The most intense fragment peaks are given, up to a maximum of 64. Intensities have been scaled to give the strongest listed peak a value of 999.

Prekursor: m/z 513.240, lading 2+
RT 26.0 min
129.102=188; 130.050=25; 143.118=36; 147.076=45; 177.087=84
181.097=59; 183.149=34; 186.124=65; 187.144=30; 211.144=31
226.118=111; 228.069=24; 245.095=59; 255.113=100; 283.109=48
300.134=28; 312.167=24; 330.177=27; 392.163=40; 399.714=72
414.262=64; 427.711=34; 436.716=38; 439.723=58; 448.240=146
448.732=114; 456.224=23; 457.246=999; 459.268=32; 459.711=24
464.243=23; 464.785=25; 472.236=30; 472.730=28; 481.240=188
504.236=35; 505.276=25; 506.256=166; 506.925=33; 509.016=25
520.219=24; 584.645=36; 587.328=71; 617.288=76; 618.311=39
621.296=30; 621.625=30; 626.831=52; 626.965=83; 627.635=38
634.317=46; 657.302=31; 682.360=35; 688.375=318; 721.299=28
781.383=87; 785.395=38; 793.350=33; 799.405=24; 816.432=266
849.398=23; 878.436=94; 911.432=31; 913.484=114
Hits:
  M[+15.9949]PFQGSGKSA (near certain)
Formula: C43H68N12O15S; Monoisotopic mass: 1024.4648 Da; Explained intensity: 24%; Bond coverage: 6 of 9; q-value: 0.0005; From protein: Interleukin-4 receptor subunit alpha (IL4R, P24394); Organism: Homo sapiens
Interpreted peaks: 177.087: y2, 506.256: y6, 634.317: y7, 781.383: y8, 878.436: y9, 439.723: y9 2+, 245.095: b2, 392.163: b3, 520.219: b4, 721.299: b7, 849.398: b8, 617.288: y7-NH3, 181.097: b2-CH4SO, 456.224: b4-CH4SO, 657.302: b7-CH4SO, 785.395: b8-CH4SO, 459.711: b9-H2O 2+, 481.240: precursor-CH4SO 2+, 504.236: precursor-H2O 2+

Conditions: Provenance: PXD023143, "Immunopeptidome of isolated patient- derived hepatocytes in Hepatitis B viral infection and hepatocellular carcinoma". The sample derives from Homo sapiens. Experimental condition: extract: HLA-I bound peptides (immunoprecipitation). The experiment did not involve protease digestion of the sample. Setup: Orbitrap Fusion Lumos, HCD.